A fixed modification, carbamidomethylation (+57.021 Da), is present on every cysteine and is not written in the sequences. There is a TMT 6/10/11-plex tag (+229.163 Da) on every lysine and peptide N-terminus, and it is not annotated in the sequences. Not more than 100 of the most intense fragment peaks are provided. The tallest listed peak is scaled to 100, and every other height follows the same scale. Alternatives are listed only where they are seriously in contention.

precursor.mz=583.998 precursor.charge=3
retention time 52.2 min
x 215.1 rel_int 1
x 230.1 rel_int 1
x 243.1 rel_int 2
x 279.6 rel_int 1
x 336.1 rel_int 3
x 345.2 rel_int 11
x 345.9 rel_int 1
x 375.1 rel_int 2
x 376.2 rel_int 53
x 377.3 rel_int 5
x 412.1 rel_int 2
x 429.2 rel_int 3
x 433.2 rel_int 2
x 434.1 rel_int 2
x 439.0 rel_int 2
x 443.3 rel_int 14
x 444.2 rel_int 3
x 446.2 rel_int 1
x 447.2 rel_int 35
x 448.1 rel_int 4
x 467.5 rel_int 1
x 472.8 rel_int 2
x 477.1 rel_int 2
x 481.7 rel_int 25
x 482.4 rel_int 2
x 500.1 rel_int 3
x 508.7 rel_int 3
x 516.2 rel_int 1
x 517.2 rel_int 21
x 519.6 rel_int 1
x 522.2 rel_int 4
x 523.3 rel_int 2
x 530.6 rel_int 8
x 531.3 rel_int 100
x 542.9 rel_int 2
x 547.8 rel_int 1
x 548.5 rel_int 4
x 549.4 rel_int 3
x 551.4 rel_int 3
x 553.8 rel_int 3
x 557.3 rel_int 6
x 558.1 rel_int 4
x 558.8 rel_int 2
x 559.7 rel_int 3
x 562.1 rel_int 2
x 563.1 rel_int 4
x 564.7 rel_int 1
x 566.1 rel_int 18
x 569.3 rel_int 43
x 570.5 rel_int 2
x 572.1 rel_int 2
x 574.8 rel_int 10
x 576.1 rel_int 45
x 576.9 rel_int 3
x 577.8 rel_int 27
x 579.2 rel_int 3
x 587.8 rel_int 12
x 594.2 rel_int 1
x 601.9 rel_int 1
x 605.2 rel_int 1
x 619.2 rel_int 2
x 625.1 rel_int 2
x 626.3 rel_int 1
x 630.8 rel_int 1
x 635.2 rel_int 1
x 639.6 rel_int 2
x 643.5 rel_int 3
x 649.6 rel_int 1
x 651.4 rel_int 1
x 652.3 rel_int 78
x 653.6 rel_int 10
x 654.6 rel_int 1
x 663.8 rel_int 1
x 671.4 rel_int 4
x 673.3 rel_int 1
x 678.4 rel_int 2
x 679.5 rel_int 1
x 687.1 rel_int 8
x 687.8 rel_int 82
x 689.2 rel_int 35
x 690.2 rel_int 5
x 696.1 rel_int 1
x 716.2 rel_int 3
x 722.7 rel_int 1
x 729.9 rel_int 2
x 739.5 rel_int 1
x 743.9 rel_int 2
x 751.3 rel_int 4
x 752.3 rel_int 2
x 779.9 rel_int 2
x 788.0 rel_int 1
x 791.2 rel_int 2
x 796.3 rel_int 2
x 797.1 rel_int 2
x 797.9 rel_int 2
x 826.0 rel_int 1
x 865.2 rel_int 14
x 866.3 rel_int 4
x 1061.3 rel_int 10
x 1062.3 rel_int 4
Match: TQYENPVLEAK [99%]
Chemical formula: C73[13C]8H130N16[15N]2O24
Calculated mass: 1748.9714 Da
Bond coverage: 7 of 10
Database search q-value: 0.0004
Matched peaks: 376.2 (y1); 447.2 (y2); 576.1 (y3); 689.2 (y4); 345.2 (y4²⁺); 443.3 (y6²⁺); 500.1 (y7²⁺); 751.3 (b4); 865.2 (b5); 481.7 (b6²⁺); 1061.3 (b7); 531.3 (b7²⁺); 587.8 (b8²⁺); 652.3 (b9²⁺); 687.8 (b10²⁺); 429.2 (y2-H2O); 558.1 (y3-H2O); 577.8 (precursor-H2O³⁺); 377.3 (y1+i); 448.1 (y2+i); 690.2 (y4+i); 752.3 (b4+i); 866.3 (b5+i); 1062.3 (b7+i)

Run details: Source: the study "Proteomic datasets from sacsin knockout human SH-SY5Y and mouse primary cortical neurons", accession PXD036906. The biological material was derived from Mus musculus. The proteins were cleaved with trypsin. Tandem mass spectra were obtained by CID. Fragment tolerance: 0.5 m/z.